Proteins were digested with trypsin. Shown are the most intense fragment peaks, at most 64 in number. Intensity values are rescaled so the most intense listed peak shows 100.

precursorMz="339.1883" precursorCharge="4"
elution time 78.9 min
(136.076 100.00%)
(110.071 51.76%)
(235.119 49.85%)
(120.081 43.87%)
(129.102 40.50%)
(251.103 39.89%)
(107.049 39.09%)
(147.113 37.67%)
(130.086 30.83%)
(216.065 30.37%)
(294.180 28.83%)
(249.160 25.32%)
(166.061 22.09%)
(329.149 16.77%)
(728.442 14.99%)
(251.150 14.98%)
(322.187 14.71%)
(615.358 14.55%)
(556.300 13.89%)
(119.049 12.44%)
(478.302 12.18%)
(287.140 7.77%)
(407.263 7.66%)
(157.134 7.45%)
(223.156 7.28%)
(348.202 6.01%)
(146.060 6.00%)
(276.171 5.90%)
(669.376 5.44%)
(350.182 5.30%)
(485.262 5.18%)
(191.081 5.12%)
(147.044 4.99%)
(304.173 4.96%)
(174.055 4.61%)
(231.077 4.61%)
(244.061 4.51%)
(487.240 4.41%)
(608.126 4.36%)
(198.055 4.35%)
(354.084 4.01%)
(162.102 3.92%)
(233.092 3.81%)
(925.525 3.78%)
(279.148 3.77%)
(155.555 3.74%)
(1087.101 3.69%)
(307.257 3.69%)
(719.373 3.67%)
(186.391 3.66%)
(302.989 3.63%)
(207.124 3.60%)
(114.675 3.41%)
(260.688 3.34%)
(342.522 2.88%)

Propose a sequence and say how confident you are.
{"DYLPHIHAIFK": "99%"}

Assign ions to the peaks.
y(1) 147.113
y(2) 294.180
y(3) 407.263
y(4) 478.302
y(5) 615.358
y(6) 728.442
y(1)-18 129.102
y(1)-17 130.086
y(2)-18 276.171
a(2) 251.103
internal-PH-28 207.124
internal-HI-28 223.156
internal-PH 235.119
internal-HI 251.150
internal-IHA 322.187
internal-LPH 348.202
internal-PHIH 485.262
internal-PHIHA 556.300
internal-PHIHAI 669.376
Imm-H 110.071
Imm-F 120.081
Imm-Y 136.076

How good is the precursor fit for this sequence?
Calculation gives m/z 339.1883, hence an error of 0.0 ppm.

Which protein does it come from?
ADP-L-glycero-D-manno-heptose-6-epimerase (AM496_05990, A0ABD4B4N6, Helicobacter pylori), residues 316 to 326; it is shared, with other genes numbering 14.

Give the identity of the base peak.
The annotation at m/z 136.076 is Imm-Y, which stands for the immonium ion of tyrosine.